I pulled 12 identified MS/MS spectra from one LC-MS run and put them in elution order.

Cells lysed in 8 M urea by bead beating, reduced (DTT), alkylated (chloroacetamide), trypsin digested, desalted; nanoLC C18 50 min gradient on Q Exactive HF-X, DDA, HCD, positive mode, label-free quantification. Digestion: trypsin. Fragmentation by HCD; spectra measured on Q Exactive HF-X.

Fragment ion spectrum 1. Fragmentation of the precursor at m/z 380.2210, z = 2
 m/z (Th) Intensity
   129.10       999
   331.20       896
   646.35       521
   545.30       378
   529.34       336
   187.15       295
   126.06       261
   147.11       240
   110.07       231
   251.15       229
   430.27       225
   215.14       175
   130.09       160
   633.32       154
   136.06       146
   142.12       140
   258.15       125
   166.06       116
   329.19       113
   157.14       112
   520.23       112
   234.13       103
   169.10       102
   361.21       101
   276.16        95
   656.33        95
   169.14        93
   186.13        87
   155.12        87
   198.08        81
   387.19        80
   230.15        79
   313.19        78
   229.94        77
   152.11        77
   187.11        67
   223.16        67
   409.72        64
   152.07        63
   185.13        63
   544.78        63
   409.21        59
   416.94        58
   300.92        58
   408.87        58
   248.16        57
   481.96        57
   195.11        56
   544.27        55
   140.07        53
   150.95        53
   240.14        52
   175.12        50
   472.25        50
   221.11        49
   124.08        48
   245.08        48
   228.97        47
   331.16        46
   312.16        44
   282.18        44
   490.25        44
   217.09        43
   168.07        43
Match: LTDVPSK (confident, 98%)
Matched intensity: 46%; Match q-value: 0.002
Fragment assignments:
y1 147.11
y3 331.20
y4 430.27
y5 545.30
y6 646.35
b2 215.14
y1-H2O 129.10
y1-NH3 130.09
y3-H2O 313.19
b3-H2O 312.16
a2 187.15

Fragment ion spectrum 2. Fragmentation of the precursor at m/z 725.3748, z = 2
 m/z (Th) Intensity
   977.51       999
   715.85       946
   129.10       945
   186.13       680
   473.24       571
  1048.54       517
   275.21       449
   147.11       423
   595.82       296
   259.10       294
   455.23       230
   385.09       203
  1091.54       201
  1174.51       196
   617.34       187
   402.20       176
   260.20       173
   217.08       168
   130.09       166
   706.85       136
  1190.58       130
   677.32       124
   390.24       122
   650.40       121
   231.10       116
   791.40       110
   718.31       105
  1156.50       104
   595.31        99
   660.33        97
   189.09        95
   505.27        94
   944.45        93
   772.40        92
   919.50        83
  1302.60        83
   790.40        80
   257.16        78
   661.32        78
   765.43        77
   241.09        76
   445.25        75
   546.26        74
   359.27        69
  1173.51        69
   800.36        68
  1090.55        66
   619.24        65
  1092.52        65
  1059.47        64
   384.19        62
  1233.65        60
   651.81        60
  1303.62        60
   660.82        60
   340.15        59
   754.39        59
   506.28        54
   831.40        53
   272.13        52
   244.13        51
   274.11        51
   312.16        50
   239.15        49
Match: SEGKAPDDYQVIK (confident, 99%)
Matched intensity: 48%; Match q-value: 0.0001
Fragment assignments:
y1 147.11
y2 260.20
y3 359.27
y5 650.40
y6 765.43
y8 977.51
y9 1048.54
y11 1233.65
y11^2+ 617.34
b2 217.08
b3 274.11
b4 402.20
b5 473.24
b8 800.36
b12 1303.62
y1-H2O 129.10
y1-NH3 130.09
b4-H2O 384.19
b5-H2O 455.23
a2 189.09
a5 445.25
int(GKA) 257.16
int(PDDYQV) 718.31

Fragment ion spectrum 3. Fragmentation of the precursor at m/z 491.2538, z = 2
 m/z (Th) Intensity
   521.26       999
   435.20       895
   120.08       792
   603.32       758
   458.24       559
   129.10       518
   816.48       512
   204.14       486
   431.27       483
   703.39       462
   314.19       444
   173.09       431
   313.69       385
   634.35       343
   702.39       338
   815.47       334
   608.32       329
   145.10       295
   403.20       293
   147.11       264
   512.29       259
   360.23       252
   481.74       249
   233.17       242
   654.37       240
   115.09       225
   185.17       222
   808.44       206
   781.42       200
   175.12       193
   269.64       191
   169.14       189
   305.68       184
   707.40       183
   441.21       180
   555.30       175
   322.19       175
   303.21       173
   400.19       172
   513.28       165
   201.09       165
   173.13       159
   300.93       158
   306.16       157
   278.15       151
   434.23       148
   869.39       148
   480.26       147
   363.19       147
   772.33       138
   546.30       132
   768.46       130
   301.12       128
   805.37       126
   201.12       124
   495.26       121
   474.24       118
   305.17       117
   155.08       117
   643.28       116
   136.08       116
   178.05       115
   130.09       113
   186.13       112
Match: EAFISASEK (confident, 99%)
Matched intensity: 24%; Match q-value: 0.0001
Fragment assignments:
y1 147.11
y3 363.19
y4 434.23
y5 521.26
y6 634.35
y7 781.42
b2 201.09
y1-H2O 129.10
y1-NH3 130.09
a2 173.09
imm. F 120.08
Probable second peptide in the scan: TKNNPVLVGDAGVGK (3+), giving y2 204.14, y3 303.21, y4 360.23, y5 431.27, b4 458.24, y6 546.30, b5 555.30, y7 603.32, b6 654.37, y8 702.39, y9 815.47

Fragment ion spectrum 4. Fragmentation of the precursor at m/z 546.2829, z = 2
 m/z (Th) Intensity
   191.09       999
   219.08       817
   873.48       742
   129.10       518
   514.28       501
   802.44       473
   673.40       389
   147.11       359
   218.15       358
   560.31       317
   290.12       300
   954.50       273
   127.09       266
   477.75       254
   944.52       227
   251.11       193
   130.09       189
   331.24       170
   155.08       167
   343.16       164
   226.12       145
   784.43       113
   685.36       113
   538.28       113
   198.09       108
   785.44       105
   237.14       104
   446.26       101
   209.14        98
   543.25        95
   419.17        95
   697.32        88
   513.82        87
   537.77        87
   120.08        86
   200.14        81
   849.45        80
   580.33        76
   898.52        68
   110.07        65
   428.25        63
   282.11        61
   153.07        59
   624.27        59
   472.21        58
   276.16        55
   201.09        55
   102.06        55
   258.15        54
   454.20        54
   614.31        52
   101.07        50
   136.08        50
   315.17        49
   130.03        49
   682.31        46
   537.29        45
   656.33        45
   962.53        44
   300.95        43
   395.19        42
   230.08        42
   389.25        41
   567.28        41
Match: M(ox)AAELNDIAK (confident, 99%)
Matched intensity: 71%; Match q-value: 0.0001
Fragment assignments:
y1 147.11
y2 218.15
y3 331.24
y4 446.26
y5 560.31
y6 673.40
y7 802.44
y8 873.48
y9 944.52
b2 219.08
b3 290.12
b4 419.17
y1-H2O 129.10
y1-NH3 130.09
y2-H2O 200.14
y4-H2O 428.25
y7-H2O 784.43
b2-CH4SO 155.08
b3-CH4SO 226.12
b7-CH4SO 697.32
a2 191.09
parent-CH4SO^2+ 514.28
parent-NH3^2+ 537.77
int(AE) 201.09
int(ND) 230.08
int(LND) 343.16
int(ELND) 472.21
imm. E 102.06

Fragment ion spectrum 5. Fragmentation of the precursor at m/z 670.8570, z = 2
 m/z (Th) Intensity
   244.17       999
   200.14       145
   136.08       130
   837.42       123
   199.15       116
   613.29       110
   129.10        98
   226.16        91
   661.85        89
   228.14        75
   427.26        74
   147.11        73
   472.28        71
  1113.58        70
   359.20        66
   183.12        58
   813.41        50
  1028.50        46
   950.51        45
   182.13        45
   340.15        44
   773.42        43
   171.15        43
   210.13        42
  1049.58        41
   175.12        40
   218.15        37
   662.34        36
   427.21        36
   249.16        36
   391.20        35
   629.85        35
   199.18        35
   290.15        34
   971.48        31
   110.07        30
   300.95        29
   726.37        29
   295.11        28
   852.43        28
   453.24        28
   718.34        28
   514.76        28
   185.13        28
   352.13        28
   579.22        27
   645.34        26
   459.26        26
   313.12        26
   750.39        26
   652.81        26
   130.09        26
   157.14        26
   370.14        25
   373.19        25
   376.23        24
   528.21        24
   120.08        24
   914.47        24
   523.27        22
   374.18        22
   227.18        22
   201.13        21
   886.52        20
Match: QVYISNIM(ox)TQK (confident, 99%)
Matched intensity: 32%; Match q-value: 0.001
Fragment assignments:
y1 147.11
y3 376.23
y4 523.27
y6 750.39
y7 837.42
y8 950.51
y9 1113.58
b2 228.14
b3 391.20
y1-H2O 129.10
y1-NH3 130.09
y3-NH3 359.20
y4-CH4SO 459.26
y7-CH4SO 773.42
y9-CH4SO 1049.58
b2-H2O 210.13
b3-H2O 373.19
b3-NH3 374.18
a2 200.14
parent-H2O^2+ 661.85
imm. Y 136.08

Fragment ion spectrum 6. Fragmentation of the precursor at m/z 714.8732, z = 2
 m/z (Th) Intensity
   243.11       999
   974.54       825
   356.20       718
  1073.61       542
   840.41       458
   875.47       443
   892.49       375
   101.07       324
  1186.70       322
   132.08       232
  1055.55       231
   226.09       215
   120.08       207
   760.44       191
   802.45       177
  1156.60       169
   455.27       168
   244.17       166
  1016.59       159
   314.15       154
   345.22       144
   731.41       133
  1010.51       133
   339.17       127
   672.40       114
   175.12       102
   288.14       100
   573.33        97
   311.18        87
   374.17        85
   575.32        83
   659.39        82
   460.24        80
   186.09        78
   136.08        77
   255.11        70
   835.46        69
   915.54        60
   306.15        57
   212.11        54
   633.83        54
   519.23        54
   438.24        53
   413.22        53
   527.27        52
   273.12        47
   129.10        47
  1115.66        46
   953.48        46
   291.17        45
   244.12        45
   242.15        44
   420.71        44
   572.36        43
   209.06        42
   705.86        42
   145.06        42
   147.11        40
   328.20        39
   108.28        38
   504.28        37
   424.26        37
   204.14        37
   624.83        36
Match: FSALGLPTDTHNR (probable, 90%)
Matched intensity: 12%; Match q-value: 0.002
Fragment assignments:
y1 175.12
y4 527.27
y7 840.41
y7^2+ 420.71
y8 953.48
y9 1010.51
b3 306.15
b3-H2O 288.14
parent-H2O^2+ 705.86
imm. F 120.08
Probable second peptide in the scan: NQLVVDTSQVAVR (2+), giving b2 243.11, b3 356.20, b4 455.27, y5 572.36, y6 659.39, y7 760.44, y8 875.47, y9 974.54, y10 1073.61, y11 1186.70

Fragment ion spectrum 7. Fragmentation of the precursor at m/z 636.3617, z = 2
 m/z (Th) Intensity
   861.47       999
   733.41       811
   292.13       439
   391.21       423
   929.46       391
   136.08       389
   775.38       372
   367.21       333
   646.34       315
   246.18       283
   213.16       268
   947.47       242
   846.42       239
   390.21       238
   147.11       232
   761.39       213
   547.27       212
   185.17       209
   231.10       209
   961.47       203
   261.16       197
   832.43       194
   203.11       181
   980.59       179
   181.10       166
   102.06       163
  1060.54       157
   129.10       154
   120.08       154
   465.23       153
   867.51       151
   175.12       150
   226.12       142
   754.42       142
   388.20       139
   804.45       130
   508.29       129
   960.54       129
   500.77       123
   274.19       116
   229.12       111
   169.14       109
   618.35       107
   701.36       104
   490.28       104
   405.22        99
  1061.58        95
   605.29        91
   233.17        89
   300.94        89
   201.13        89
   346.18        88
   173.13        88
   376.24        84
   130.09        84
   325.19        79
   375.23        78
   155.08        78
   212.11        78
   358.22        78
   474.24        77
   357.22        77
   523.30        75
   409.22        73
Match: YQIIHDELLK (probable, 90%)
Matched intensity: 17%; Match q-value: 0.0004
Fragment assignments:
y1 147.11
y6 754.42
y8 980.59
b2 292.13
b3 405.22
y1-H2O 129.10
y1-NH3 130.09
b3-NH3 388.20
imm. E 102.06
imm. Y 136.08
Probable second peptide in the scan: REFNVEATVGAPQVAYR (3+), giving y1 175.12, y3 409.22, y4 508.29, b4 547.27, b5 646.34, y6 733.41, b6 775.38, y7 804.45, b7 846.42, y8 861.47, b8 947.47, y9 960.54

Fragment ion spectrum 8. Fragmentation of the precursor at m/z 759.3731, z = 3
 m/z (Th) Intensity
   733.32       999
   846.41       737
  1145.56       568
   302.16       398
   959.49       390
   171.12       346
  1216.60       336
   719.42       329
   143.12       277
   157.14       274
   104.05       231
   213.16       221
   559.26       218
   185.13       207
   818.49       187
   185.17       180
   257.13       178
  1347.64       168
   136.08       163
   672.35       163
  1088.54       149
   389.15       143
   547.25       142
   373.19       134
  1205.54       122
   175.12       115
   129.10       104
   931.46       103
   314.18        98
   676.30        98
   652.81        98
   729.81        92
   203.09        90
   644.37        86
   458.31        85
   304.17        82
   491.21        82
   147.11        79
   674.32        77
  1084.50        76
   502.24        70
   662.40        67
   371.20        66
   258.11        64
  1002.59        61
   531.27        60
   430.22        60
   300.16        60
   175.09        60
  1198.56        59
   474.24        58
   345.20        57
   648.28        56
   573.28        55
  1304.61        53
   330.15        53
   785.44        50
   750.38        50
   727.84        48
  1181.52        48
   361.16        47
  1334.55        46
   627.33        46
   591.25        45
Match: M(ox)IDHPQQDAENYVGPVATFK (probable, 90%)
Matched intensity: 15%; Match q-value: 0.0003
Fragment assignments:
y1 147.11
y6 662.40
y7 719.42
y8 818.49
b8^2+ 491.21
b10^2+ 591.25
b11^2+ 648.28
b12^2+ 729.81
y1-H2O 129.10
b6-NH3^2+ 361.16
imm. M 104.05
imm. Y 136.08

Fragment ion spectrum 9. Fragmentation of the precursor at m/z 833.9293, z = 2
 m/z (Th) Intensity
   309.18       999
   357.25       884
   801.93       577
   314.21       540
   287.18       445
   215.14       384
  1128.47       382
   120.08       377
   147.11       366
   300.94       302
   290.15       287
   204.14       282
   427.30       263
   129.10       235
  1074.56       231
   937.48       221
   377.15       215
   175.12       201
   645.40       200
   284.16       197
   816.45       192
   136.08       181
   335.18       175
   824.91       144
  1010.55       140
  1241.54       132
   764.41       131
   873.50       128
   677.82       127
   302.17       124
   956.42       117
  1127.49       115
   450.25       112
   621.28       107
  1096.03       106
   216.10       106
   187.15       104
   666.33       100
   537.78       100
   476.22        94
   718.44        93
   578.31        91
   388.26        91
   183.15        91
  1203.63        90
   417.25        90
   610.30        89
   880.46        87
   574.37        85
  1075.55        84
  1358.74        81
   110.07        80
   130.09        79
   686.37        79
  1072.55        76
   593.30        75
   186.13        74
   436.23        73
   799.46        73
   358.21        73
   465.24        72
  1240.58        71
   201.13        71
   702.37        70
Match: TSLYQHGTLAM(ox)LMGK (confident, 98%)
Matched intensity: 31%; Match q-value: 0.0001
Fragment assignments:
y1 147.11
y2 204.14
y3 335.18
y6 666.33
y8 880.46
y9 937.48
y10 1074.56
y10^2+ 537.78
b3 302.17
b4 465.24
b5 593.30
b10 1072.55
b11^2+ 610.30
y1-H2O 129.10
y1-NH3 130.09
y2-H2O 186.13
y9-CH4SO 873.50
b3-H2O 284.16
parent-CH4SO^2+ 801.93
parent-H2O^2+ 824.91
imm. H 110.07
imm. Y 136.08
Probable second peptide in the scan: HQAIQSVDSDDVDSDQIASVLQK (3+), giving y3 388.26, b4 450.25, b5 578.31, y6 645.40, b7 764.41, y11 1203.63

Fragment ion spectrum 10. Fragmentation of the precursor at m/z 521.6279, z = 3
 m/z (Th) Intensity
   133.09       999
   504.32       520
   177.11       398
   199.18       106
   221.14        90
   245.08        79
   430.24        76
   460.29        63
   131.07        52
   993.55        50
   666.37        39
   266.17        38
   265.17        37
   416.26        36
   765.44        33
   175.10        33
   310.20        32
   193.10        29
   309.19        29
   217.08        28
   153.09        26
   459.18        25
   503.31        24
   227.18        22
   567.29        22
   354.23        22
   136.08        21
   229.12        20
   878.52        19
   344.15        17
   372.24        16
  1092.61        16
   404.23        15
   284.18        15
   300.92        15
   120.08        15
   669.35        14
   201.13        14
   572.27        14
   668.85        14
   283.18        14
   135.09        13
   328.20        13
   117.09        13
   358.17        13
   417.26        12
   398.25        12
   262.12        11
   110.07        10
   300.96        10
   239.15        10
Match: IIDEVDLVVHPGEK (probable, 90%)
Matched intensity: 13%; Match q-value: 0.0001
Fragment assignments:
y4 430.24
y5 567.29
y6 666.37
y7 765.44
y8 878.52
y9 993.55
y10 1092.61
y12^2+ 668.85
b2 227.18
a2 199.18
imm. H 110.07
y12^2+ 13C 669.35

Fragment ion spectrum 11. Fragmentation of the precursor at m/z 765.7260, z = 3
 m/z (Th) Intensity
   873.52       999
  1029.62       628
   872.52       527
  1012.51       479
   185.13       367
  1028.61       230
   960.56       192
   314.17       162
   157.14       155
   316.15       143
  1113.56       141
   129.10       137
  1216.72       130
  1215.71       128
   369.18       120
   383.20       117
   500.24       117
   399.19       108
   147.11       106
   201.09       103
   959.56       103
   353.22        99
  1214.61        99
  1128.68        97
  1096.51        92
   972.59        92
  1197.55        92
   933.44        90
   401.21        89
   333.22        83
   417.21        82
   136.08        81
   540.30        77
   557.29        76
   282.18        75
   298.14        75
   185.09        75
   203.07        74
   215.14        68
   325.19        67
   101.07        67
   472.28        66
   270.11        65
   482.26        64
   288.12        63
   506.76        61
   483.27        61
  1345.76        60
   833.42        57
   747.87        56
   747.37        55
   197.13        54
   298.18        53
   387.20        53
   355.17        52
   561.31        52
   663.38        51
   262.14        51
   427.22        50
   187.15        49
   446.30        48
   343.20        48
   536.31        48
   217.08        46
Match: LKDMQIQQLTYDQEWLDK (probable, 90%)
Matched intensity: 9%; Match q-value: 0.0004
Fragment assignments:
y1 147.11
y2 262.14
y4 561.31
y7 933.44
y8 1096.51
y9 1197.55
y1-H2O 129.10
imm. Q 101.07
imm. Y 136.08
Probable second peptide in the scan: IAESVGVPLSEISVK (2+), giving b2 185.13, b3 314.17, y3 333.22, b4 401.21, y4 446.30, y8 872.52, y10 1028.61

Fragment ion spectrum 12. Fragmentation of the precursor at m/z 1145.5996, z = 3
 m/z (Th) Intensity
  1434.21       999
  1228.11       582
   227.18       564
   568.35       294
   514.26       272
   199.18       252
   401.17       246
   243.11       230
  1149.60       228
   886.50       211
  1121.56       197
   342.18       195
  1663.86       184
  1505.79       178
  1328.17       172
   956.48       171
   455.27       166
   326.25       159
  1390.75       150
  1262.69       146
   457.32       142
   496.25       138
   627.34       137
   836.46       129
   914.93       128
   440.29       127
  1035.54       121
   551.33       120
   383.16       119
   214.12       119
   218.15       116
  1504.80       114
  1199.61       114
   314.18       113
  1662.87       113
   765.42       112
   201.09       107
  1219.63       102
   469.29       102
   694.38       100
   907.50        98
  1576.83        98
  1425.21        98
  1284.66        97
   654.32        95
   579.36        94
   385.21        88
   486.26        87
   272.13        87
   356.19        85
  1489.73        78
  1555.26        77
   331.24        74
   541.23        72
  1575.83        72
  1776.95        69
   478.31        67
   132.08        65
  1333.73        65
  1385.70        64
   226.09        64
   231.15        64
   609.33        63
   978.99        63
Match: ILVNQPDSIGGVGDIYTDAM(ox)RPSLTLGTGSWGK (probable, 90%)
Matched intensity: 52%; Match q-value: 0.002
Fragment assignments:
y18^2+ 978.99
y19^2+ 1035.54
y21^2+ 1121.56
y23^2+ 1199.61
y24^2+ 1228.11
y25^2+ 1284.66
y26^2+ 1328.17
y27^2+ 1385.70
y28^2+ 1434.21
y30^2+ 1555.26
b2 227.18
b3 326.25
b4 440.29
b5 568.35
y24-NH3^2+ 1219.63
y28-H2O^2+ 1425.21
y29-NH3^2+ 1489.73
b5-NH3 551.33
a2 199.18
int(VN) 214.12
int(NQ) 243.11
int(VNQ) 342.18
int(VGDI) 385.21
int(LVNQ) 455.27
Probable second peptide in the scan: EAAEILSANGAIDQAAADTFIAK (2+), giving b2 201.09, y2 218.15, b3 272.13, y3 331.24, b4 401.17, y4 478.31, b5 514.26, y5 579.36, b6 627.34, y6 694.38, y7 765.42, y8 836.46, y9 907.50, b10 956.48, y15 1505.79